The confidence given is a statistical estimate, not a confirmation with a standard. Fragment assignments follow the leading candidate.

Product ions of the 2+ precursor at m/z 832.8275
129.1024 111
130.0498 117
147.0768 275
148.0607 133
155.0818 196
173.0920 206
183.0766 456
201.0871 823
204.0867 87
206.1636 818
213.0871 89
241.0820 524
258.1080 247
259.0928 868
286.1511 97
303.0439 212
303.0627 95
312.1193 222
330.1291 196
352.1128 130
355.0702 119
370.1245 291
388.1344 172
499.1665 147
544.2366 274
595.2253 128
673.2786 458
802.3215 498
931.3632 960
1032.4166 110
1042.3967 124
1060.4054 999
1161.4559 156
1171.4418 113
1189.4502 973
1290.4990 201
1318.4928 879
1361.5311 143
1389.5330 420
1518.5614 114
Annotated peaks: 147.0768 (y2+ +AG), 286.1511 (b2+ +RE), 544.2366 (b4+ +EE), 673.2786 (b5+ +E), 802.3215 (b6+ +E), 931.3632 (b7+ +E), 1060.4054 (b8+ +E), 1189.4502 (b9+ +E), 595.2253 (b9++), 1318.4928 (b10+ +E), 1389.5330 (b11+ +A), 1518.5614 (b12+ +E), 258.1080 (y3-H2O+), 1042.3967 (b8-H2O+), 1171.4418 (b9-H2O+), 1032.4166 (a8+), 1161.4559 (a9+), 1290.4990 (a10+), 1361.5311 (a11+), 173.0920 (internal EA-CO), 183.0766 (internal EA-H2O), 201.0871 (internal EA), 241.0820 (internal EE-H2O), 259.0928 (internal EE), 312.1193 (internal EEA-H2O), 330.1291 (internal EEA), 370.1245 (internal EEE-H2O), 388.1344 (internal EEE)
Putative IDs: {"REEEEEEEEEAEAG": "firm, 99%"}
Mass error: +4.3 ppm
From protein: Chromogranin-A (CHGA, P10645)
Protein positions: 227-240
Protein's organism: Homo sapiens
Measured neutral mass: 1663.640 Da

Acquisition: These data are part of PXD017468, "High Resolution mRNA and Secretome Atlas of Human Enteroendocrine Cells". Organism of origin: Homo sapiens. Human gut organoids were induced to form enteroendocrine cells by transient NEUROG3 expression to map the hormones and peptides these cells secrete. Conditioned media from forskolin-stimulated organoids were split by a 10 kDa filter, and the endogenous peptide filtrate was analysed by LC-MS. Ileal enteroendocrine organoid secretomes are compared with control organoids in triplicate. Sample details: material: organoid conditioned medium; treatment: forskolin; dose: 10 µM; time: 24 h secretion after 5 days differentiation; extract: 10 kDa filtrate, endogenous peptides. Cleavage enzyme: trypsin. Data were collected with HCD fragmentation on Q Exactive HF.